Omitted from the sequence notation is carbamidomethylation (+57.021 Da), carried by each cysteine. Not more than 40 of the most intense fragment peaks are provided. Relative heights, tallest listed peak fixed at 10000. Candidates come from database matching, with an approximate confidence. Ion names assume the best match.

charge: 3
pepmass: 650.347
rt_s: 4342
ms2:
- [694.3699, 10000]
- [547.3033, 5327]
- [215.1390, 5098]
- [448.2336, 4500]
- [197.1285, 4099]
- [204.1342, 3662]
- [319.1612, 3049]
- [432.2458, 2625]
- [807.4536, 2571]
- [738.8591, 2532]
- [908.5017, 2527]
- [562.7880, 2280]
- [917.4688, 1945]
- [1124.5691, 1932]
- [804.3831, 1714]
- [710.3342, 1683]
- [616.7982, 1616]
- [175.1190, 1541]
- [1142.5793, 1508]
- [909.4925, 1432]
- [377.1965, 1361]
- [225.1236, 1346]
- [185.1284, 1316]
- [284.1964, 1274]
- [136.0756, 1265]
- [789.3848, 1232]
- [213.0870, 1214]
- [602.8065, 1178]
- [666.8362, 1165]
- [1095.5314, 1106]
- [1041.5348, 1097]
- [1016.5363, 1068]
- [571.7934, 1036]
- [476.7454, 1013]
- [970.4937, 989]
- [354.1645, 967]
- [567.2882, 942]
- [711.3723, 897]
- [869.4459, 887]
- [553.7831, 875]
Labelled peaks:
175.1190,y1
377.1965,y3
448.2336,y4
547.3033,y5
694.3699,y6
807.4536,y7
908.5017,y8
711.3723,b6
869.4459,b8
970.4937,b9
1041.5348,b10
1142.5793,b11
571.7934,b11 2+
476.7454,b9-H2O 2+
1124.5691,b11-H2O
562.7880,b11-H2O 2+
197.1285,TL-H2O internal
215.1390,TL internal
Best candidate: LSERPQTGTATLFVAAMR, 0.99
Elemental formula: C84H141N25O26S | Monoisotopic mass: 1948.0200 Da | Matched intensity: 58% | Backbone bonds with an ion: 10 of 17 | Measured neutral mass: 1948.019 Da

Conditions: organism=Methylocystis hydrogenophila. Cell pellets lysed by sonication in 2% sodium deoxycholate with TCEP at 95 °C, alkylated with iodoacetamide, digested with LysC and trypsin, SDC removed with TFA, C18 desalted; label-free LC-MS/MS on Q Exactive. Experimental condition: strain: SC2; material: cells. For digestion, trypsin was used. Acquisition was done on Q Exactive.